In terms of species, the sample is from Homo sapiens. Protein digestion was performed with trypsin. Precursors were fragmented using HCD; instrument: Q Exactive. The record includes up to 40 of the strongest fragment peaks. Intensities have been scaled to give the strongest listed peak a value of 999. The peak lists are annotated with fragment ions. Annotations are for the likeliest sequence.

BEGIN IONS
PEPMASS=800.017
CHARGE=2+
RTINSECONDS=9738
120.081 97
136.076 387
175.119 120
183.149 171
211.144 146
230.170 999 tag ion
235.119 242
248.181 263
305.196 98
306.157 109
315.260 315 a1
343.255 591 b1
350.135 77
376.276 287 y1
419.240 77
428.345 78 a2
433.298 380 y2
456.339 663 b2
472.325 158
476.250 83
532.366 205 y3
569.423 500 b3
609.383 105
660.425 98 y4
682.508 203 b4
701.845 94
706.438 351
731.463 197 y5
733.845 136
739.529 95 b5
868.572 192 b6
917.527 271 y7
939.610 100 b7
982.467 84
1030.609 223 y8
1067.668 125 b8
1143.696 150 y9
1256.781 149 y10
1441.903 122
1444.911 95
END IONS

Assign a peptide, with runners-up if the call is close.
(+229.16)-ILLLGEAQVGK(+229.16) [confident]